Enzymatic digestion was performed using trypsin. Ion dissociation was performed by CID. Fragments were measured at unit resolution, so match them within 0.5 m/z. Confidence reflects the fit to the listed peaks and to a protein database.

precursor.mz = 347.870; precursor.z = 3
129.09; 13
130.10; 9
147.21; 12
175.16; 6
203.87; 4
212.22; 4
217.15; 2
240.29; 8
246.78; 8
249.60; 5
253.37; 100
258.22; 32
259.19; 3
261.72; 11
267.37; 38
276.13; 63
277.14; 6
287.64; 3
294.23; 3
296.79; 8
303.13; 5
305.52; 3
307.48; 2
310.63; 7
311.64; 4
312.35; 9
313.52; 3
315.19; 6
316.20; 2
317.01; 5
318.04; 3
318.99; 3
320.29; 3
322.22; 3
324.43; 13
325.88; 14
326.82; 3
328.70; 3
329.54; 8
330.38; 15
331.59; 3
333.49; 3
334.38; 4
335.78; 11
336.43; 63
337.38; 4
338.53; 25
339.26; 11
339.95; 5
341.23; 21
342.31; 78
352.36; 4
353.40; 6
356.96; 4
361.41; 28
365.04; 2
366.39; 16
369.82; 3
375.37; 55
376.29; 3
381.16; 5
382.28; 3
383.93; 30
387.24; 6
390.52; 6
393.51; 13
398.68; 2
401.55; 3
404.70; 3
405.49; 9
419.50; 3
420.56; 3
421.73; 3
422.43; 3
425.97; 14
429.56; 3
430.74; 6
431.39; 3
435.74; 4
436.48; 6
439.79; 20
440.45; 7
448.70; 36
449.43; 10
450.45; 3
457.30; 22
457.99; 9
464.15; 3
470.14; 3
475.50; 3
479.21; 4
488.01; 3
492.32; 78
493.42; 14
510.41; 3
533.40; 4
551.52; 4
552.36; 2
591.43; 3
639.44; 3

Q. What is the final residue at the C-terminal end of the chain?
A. Lysine, symbol K.

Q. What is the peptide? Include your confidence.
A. KKPPVSEEK
Estimated confidence: high

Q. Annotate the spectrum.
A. 147.21 = y1, 276.13 = y2, 405.49 = y3, 492.32 = y4, 591.43 = y5, 393.51 = y7++, 457.30 = y8++, 383.93 = b7++, 448.70 = b8++, 129.09 = y1-H2O or b2++, 342.31 = prec-H2O+++, 493.42 = y4 iso1